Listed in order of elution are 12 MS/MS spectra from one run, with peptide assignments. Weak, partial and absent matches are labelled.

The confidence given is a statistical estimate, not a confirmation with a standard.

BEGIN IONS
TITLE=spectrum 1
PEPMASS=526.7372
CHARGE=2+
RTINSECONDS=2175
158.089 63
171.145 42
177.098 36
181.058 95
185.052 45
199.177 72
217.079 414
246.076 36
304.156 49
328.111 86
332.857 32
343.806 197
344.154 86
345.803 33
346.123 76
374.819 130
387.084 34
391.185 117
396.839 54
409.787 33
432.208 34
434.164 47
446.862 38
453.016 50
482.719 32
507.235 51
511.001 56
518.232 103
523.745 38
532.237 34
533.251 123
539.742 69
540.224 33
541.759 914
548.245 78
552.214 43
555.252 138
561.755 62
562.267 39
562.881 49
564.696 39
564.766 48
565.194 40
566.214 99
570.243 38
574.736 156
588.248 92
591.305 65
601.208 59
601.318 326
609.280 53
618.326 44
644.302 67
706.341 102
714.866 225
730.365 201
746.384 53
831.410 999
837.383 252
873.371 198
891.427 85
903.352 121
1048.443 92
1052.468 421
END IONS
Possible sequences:
* SQMDSISER (prob. 0.90)
Fragment ions: 304.156 is y2, 518.232 is p-NH3 2+, 591.305 is y5, 706.341 is y6, 837.383 is y7, 1052.468 is p

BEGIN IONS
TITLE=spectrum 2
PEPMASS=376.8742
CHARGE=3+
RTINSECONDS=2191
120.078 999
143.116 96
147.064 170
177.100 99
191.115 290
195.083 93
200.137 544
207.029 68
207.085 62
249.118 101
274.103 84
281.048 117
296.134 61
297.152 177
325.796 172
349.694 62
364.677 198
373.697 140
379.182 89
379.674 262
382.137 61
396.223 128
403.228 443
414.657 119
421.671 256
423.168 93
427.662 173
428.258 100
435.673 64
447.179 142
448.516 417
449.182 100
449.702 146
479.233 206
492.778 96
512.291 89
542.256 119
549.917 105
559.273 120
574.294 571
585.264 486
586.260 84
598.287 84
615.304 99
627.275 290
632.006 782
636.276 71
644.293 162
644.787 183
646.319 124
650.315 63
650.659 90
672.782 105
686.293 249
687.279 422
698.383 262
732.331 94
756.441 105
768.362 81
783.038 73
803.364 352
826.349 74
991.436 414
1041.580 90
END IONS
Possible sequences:
* SGEVGGLTRPR (prob. 0.90)
Fragment ions: 274.103 is b3, 428.258 is y8 2+, 492.778 is y9 2+, 512.291 is y4-NH3, 756.441 is y7, 1041.580 is y10

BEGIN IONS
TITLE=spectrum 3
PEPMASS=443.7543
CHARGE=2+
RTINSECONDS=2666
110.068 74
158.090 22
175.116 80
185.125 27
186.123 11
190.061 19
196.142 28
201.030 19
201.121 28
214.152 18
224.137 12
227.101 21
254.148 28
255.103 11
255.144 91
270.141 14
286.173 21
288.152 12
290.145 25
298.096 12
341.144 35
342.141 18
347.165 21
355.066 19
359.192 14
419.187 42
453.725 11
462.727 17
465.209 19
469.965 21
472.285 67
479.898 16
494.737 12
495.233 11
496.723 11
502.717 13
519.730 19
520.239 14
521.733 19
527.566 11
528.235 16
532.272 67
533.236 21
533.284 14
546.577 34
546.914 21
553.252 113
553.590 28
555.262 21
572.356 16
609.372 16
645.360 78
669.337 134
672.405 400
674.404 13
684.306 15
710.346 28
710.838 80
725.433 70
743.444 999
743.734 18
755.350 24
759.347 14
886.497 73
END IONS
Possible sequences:
* QLLIEDR (prob. 0.90)
Fragment ions: 158.090 is y1-NH3, 175.116 is y1, 214.152 is a2, 224.137 is b2-H2O, 290.145 is y2, 419.187 is y3, 532.272 is y4, 645.360 is y5, 886.497 is p

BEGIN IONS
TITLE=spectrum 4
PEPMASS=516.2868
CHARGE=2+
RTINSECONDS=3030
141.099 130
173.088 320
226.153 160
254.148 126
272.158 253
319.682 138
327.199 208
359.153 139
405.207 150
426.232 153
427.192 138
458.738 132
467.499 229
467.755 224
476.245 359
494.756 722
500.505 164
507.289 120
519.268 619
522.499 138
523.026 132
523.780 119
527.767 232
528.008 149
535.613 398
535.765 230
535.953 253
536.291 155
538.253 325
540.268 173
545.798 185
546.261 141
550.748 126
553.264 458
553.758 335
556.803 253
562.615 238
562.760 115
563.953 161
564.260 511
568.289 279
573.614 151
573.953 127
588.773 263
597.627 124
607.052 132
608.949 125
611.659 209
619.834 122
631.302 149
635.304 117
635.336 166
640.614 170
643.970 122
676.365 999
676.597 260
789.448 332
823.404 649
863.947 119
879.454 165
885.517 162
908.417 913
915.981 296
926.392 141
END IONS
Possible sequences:
* ELISLATER (prob. 0.90)
Fragment ions: 405.207 is y3, 476.245 is y4, 507.289 is p-H2O 2+, 676.365 is y6, 789.448 is y7, 885.517 is y8-NH3

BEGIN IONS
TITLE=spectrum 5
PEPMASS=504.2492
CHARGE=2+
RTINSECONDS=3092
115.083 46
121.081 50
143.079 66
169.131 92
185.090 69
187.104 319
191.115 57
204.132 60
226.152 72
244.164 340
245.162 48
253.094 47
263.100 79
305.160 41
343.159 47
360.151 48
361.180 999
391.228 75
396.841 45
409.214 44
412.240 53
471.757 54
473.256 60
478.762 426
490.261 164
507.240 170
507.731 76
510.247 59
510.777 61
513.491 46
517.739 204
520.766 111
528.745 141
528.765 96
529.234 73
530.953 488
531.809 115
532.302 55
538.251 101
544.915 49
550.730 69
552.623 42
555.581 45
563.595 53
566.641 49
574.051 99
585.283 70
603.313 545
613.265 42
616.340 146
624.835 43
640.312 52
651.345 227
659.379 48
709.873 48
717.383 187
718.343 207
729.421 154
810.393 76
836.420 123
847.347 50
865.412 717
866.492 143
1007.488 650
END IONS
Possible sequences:
* AAFDPDFPK (prob. 0.90)
Fragment ions: 143.079 is b2, 226.152 is y2-H2O, 244.164 is y2, 360.151 is internal FDP, 391.228 is y3, 603.313 is y5, 718.343 is y6, 865.412 is y7

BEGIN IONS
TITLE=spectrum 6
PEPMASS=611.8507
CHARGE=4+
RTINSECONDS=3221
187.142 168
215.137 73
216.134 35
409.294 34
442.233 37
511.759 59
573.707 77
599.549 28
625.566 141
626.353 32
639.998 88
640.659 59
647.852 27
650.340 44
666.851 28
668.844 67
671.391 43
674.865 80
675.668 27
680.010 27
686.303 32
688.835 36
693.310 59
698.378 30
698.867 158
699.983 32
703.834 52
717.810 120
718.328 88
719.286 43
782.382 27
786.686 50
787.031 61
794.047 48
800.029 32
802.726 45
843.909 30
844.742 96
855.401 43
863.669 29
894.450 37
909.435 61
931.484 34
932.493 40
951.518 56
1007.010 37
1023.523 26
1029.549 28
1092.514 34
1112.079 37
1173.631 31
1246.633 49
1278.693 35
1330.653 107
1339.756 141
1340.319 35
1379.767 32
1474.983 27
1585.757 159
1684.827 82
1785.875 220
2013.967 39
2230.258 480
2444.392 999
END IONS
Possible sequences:
* TLISKPNVIVTPHIGAQTVEAQK (prob. 0.60)
Fragment ions: 187.142 is a2, 215.137 is b2, 931.484 is y9, 932.493 is y9 13C, 951.518 is y18 2+, 1278.693 is y12, 2230.258 is y21, 2444.392 is p

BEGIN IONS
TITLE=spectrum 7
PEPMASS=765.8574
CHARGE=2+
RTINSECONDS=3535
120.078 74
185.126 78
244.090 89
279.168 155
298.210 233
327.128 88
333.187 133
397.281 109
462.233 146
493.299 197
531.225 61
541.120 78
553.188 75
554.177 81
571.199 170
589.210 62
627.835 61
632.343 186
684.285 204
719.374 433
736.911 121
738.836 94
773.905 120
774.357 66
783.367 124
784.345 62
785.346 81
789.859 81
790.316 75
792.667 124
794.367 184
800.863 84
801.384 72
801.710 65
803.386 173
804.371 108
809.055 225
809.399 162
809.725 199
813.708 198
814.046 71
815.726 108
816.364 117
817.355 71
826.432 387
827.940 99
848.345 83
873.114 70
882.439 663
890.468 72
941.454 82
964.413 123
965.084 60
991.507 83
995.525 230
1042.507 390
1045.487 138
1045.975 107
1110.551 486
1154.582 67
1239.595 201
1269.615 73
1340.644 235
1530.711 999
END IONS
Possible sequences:
* NFDYTTSLADDIR (prob. 0.90)
Fragment ions: 890.468 is y8, 991.507 is y9, 1154.582 is y10, 1269.615 is y11, 1530.711 is p

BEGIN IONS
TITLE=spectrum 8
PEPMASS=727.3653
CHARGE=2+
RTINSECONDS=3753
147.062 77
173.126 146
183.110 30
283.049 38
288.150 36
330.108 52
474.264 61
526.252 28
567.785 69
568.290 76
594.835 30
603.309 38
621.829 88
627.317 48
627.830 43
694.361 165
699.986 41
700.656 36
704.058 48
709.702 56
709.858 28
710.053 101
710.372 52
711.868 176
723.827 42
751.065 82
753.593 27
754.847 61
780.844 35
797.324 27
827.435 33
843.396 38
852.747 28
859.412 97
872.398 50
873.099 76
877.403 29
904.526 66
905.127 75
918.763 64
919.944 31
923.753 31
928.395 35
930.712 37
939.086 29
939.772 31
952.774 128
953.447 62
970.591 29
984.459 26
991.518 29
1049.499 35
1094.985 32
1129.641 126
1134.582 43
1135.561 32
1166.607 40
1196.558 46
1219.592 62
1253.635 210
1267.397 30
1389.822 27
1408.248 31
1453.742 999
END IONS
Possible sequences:
* SISYEELDVLTGK (prob. 0.60)
Fragment ions: 173.126 is a2, 183.110 is b2-H2O, 288.150 is b3, 627.317 is y11 2+, 1166.607 is y10, 1253.635 is y11, 1453.742 is p

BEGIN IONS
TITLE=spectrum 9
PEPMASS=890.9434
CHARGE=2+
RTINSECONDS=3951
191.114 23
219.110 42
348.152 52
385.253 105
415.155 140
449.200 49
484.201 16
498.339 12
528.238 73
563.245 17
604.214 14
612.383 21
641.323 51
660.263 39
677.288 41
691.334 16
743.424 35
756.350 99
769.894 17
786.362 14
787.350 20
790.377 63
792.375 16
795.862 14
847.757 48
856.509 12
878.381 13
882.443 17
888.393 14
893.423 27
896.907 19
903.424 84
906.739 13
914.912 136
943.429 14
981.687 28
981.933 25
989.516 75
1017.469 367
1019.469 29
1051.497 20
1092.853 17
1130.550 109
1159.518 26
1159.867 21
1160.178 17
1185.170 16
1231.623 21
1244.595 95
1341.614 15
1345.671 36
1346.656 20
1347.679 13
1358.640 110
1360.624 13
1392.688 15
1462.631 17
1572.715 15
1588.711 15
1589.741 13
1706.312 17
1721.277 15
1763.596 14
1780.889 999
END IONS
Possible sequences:
* LEFSDVTPLLTDTDSK (prob. 0.60)
Fragment ions: 691.334 is b6, 769.894 is y14 2+, 792.375 is b7, 882.443 is p-NH3 2+, 989.516 is y9, 1780.889 is p

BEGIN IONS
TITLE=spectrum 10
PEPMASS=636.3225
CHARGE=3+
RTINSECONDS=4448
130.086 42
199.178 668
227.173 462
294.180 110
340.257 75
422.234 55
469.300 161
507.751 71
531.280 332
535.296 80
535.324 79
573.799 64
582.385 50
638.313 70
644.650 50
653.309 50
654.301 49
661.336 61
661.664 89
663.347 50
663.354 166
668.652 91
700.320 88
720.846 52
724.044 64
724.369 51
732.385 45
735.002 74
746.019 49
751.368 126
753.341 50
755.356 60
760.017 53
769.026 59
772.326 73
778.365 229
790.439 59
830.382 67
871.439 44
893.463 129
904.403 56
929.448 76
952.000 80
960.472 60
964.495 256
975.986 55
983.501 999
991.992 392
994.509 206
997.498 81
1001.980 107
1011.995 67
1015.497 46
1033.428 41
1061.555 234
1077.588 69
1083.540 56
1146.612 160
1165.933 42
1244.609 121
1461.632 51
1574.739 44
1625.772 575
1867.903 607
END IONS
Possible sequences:
* AGTAGMQNVLAMVQSGMIK (prob. 0.90)
Fragment ions: 130.086 is y1-NH3, 535.296 is y5, 663.347 is y6, 830.382 is b9, 893.463 is y8, 964.495 is y9, 1077.588 is y10, 1244.609 is b13

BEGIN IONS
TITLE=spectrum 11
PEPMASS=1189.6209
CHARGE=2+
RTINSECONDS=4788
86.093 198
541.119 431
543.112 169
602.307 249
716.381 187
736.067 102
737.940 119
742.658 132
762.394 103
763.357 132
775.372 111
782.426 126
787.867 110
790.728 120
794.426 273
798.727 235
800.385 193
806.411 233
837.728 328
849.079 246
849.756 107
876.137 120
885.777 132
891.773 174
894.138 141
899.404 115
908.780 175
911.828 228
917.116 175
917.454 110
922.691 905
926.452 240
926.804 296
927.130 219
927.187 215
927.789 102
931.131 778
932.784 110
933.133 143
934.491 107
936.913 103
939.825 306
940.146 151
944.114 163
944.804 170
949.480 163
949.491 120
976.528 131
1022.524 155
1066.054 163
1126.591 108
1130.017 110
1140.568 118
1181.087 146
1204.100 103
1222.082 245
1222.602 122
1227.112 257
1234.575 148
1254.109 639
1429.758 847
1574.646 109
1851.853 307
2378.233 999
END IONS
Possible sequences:
* EVYLTTEIPPEFILSIEQEK (prob. 0.60)
Fragment ions: 949.491 is b8, 1181.087 is p-NH3 2+, 1429.758 is y12, 2378.233 is p

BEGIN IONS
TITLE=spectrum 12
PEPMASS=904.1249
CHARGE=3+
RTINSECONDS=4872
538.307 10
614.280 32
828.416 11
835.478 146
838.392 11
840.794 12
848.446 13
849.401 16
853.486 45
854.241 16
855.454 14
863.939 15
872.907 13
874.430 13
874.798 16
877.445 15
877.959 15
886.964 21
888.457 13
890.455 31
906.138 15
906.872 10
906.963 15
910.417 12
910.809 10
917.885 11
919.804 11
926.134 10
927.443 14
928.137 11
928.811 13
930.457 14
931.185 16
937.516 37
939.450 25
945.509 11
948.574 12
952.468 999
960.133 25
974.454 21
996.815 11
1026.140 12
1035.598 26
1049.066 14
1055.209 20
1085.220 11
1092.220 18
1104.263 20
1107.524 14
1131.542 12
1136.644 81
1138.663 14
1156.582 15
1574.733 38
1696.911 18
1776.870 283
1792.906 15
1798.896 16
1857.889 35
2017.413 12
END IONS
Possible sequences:
* VDVDANPEVSSSFNITSIPTVIMFK (prob. 0.90)
Fragment ions: 538.307 is y4, 614.280 is b6, 835.478 is y7, 877.959 is y16-NH3 2+, 939.450 is b9, 948.574 is y8, 1035.598 is y9, 1049.066 is y19 2+, 1136.644 is y10, 1574.733 is b15, 1857.889 is b18-H2O

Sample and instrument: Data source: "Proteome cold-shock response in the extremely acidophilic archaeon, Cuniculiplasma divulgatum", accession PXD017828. The biological source of the sample is Cuniculiplasma divulgatum. Cleaved with trypsin.